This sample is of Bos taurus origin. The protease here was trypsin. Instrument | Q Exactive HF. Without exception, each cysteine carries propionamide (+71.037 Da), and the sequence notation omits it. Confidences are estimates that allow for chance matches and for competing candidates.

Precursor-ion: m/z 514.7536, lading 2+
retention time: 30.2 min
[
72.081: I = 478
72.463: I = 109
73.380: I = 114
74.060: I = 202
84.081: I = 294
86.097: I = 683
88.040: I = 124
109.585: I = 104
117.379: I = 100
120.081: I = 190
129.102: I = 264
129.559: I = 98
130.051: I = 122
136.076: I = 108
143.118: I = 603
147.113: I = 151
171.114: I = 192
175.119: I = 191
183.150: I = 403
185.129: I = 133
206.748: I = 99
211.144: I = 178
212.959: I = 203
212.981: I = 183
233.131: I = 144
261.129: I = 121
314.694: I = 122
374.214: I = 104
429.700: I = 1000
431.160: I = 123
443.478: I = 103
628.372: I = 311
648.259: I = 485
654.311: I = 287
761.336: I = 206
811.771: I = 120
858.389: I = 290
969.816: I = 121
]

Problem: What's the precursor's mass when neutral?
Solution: Using (m/z − 1.00728) × 2, the mass is 1027.493 Da.

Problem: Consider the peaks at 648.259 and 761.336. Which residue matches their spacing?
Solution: It works out to 113.077, which fits leucine or isoleucine (L/I) (residue mass 113.084).

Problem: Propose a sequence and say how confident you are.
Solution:
  GIPLNDEDR (prob. 0.95)

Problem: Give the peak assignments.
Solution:
175.119  y1
648.259  y5
761.336  y6
858.389  y7
429.700  y7++
171.114  b2
143.118  a2
183.150  int. IP-CO
211.144  int. IP
86.097  imm. L/I
88.040  imm. D

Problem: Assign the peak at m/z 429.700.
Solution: The signal at m/z 429.700 is annotated y7++: the last 7 residues (PLNDEDR), charge 2+.

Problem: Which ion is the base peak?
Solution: For m/z 429.700, the assignment is y7++: the last 7 residues (PLNDEDR), charge 2+.

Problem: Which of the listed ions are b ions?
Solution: b2.